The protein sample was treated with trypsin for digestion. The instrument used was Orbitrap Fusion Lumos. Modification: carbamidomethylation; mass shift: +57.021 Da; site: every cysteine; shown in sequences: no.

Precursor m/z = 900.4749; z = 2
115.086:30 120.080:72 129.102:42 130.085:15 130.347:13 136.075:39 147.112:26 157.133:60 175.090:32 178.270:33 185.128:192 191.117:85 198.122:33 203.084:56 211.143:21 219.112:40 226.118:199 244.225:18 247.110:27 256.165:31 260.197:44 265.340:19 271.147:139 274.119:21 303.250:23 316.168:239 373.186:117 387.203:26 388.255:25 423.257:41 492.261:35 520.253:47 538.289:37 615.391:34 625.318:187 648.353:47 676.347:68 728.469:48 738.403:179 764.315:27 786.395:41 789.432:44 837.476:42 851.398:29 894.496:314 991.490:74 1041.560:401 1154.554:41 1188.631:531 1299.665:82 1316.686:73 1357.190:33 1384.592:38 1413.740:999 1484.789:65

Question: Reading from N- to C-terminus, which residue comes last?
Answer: Lysine [K].

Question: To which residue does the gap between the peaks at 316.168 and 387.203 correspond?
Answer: That is a gap of 71.035, so it matches alanine (A) (residue mass 71.037).

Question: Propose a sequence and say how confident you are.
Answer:
1) LAMAPQFFGVISDYLK - high

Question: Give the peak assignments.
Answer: 147.112 y1; 260.197 y2; 423.257 y3; 538.289 y4; 625.318 y5; 738.403 y6; 837.476 y7; 894.496 y8; 1041.560 y9; 1188.631 y10; 1316.686 y11; 1413.740 y12; 1484.789 y13; 185.128 b2; 316.168 b3; 387.203 b4; 129.102 y1-H2O; 130.085 y1-NH3; 1299.665 y11-NH3; 157.133 a2; 175.090 internal AM-CO; 198.122 internal PQ-CO; 203.084 internal AM; 226.118 internal PQ; 274.119 internal AMA; 373.186 internal PQF; 520.253 internal PQFF; 676.347 internal PQFFGV; 120.080 Imm-F; 136.075 Imm-Y

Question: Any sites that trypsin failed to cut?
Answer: No.

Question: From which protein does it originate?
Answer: Glucose-6-phosphate 1-dehydrogenase (zwf, A0A5S9I3W4), residues 120 to 135; number of other genes with the same peptide: 2.